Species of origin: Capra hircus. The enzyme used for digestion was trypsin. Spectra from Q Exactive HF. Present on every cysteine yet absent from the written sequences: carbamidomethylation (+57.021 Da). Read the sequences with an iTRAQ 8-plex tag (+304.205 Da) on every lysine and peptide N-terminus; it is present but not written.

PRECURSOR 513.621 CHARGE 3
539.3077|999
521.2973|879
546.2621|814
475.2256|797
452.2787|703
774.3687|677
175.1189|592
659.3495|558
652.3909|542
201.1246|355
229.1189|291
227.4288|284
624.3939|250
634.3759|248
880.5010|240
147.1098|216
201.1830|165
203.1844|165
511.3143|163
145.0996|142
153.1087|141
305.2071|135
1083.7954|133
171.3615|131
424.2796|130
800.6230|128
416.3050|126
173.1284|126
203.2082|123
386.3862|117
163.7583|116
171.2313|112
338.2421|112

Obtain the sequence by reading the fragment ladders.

Neutral mass 1537.841 Da (precursor m/z 513.621, 3+).

y ladder, read from the C-terminal end, beginning with water plus a proton (19.018):
y1 175.1189: +156.1011 = R
y(n) 475.2256: +300.1067 = possibly H + Y, or N + W (order not shown)
y(n) 546.2621: +71.0365 = A
y(n) 659.3495: +113.0874 = L/I
y(n) 774.3687: +115.0192 = D
From the end of the y ladder to the whole peptide (MH+): 764.48 = an unresolved gap

Beginning at a proton (1.007), read the b ions from the N-terminus:
b1 452.2787: +451.2714 = F with the terminal +304.21
b2 539.3077: +87.0290 = S
b3 652.3909: +113.0832 = L/I
b5 880.5010: +228.1101 = possibly D + L/I, or E + V, or M + P (order not shown)

Between the cleavages of b 652.3909 and y 774.3687, by the precursor mass: 113.10 = L/I

From these steps alone: FSLLDLA[300.1067]R. L stands for leucine or isoleucine, which have the same mass.

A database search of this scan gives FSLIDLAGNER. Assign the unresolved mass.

- GNE: calculated 300.107, observed 300.1067
Total: 1537.841 Da calculated, 1537.841 Da from the precursor.

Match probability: 0.99
Annotated peaks: {"b2": 539.3077, "b2-H2O": 521.2973, "y5": 546.2621, "y4": 475.2256, "b1": 452.2787, "y7": 774.3687, "y1": 175.1189, "y6": 659.3495, "b3": 652.3909, "internal-ID": 229.1189, "a3": 624.3939, "b3-H2O": 634.3759, "b5": 880.5010, "a2": 511.3143, "a1": 424.2796}